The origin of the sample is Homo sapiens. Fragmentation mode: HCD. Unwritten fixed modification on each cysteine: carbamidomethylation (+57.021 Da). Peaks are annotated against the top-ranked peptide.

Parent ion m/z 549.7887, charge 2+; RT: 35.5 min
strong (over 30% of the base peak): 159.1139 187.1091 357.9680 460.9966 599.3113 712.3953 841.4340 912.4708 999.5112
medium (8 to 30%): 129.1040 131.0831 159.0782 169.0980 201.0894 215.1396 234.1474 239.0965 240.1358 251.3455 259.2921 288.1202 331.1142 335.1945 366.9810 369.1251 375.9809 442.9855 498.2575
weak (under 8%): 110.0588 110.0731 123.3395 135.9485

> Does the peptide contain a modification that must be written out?
No modification to report.

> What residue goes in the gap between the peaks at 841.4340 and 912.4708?
The distance between the peaks is 71.0368, which fits the residue mass of alanine (A), 71.0371.

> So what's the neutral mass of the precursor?
Take the m/z, subtract 1.00728, multiply what remains by 2, and you get 1097.563 Da.

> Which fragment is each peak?
mz,ion
234.1474,y2
335.1945,y3
498.2575,y4
599.3113,y5
712.3953,y6
841.4340,y7
912.4708,y8
999.5112,y9
187.1091,b2
129.1040,y1-H2O
169.0980,b2-H2O
240.1358,b3-H2O
159.1139,a2
131.0831,internal-SA-CO
159.0782,internal-SA
201.0894,internal-AE
215.1396,internal-IT
288.1202,internal-SAE

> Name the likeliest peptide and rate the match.
VSAEITYTSK (almost certain)

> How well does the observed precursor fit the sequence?
Since the calculated m/z is 549.7875, the error works out to +2.2 ppm.

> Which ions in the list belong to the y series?
y2, y3, y4, y5, y6, y7, y8 and y9.